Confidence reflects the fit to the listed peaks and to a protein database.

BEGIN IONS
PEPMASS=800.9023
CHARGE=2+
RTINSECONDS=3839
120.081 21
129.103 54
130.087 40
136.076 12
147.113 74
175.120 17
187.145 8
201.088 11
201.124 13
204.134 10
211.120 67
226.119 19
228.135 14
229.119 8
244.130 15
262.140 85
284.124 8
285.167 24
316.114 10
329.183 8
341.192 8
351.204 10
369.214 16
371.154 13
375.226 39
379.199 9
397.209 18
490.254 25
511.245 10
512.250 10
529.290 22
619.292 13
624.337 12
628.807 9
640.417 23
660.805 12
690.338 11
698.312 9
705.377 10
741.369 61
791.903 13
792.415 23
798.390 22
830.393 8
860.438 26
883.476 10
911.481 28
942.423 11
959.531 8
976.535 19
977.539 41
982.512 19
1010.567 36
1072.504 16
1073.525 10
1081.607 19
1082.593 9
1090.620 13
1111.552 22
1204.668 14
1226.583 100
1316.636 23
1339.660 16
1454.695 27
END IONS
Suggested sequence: (cam)-ARPFPDGLAEDIDK
Estimated confidence: 65%
Observed mass: 1599.790 Da
Ions assigned: 120.081 is immonium F, 129.103 is y1-H2O+, 130.087 is y1-NH3+, 147.113 is y1+, 201.088 is internal-AE, 201.124 is internal-DI-CO, 229.119 is internal-DI, 244.130 is y2-H2O+, 262.140 is y2+, 285.167 is b2+, 316.114 is internal-AED, 375.226 is y3+, 490.254 is y4+, 529.290 is b4+, 619.292 is y5+, 690.338 is y6+, 741.369 is b6+, 791.903 is p-H2O++, 798.390 is b7+, 860.438 is y8+, 883.476 is a8+, 911.481 is b8+, 982.512 is b9+, 1072.504 is y10+, 1111.552 is b10+, 1226.583 is b11+, 1316.636 is y12+, 1339.660 is b12+, 1454.695 is b13+

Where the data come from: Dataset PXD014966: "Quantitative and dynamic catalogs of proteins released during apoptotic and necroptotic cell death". The material is from Homo sapiens. Sample conditions: time: 7 h; method: label-free. Digested with trypsin. Method used for fragmentation: HCD.